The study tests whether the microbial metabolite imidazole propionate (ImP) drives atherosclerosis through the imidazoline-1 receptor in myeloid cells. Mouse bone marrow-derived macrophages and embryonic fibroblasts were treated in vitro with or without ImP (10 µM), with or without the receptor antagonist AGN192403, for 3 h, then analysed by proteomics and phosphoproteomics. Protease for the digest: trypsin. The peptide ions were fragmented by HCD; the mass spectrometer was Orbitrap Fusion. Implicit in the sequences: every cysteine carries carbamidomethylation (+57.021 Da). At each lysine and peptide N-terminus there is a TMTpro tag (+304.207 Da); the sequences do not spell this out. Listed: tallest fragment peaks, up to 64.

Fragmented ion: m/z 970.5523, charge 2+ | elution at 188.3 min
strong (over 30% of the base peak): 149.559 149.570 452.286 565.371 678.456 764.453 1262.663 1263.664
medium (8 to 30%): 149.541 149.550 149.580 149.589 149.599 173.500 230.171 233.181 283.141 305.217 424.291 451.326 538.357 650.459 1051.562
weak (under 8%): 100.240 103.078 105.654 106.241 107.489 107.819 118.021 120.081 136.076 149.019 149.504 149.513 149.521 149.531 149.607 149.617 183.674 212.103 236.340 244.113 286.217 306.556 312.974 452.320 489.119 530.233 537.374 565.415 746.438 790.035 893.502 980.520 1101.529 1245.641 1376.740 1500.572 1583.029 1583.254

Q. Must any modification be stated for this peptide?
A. Yes, as follows: deamidation on Q8.

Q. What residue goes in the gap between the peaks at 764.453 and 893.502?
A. Difference 129.049, in line with glutamine (Q) with deamidation (residue mass 129.043).

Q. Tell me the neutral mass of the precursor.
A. 1939.090 Da; that is (m/z − 1.00728) times 2.

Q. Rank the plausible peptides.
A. FLIPNASQ[Deamidated]PESK - 99%

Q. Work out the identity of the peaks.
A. immonium F at 120.081 | internal-PN at 212.103 | internal-PNA at 283.141 | tag ion at 305.217 | a1 at 424.291 | y1 at 451.326 | b1 at 452.286 | a2 at 537.374 | y2 at 538.357 | b2 at 565.371 | a3 at 650.459 | b3 at 678.456 | y4-H2O at 746.438 | y4 at 764.453 | y5 at 893.502 | y6 at 980.520 | y7 at 1051.562 | y9-NH3 at 1245.641 | y9 at 1262.663 | y9 M+1 at 1263.664

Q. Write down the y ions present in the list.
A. y1, y2, y4, y5, y6, y7 and y9.

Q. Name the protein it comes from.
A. 14-3-3 protein zeta/delta (Ywhaz, P63101), residues 104 to 115.

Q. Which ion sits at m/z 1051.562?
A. What appears at m/z 1051.562 is y7, namely the last 7 residues (ASQPESK), charge 1+.

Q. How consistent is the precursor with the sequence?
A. The theoretical value, m/z 970.5529, yields a relative error of -0.6 ppm.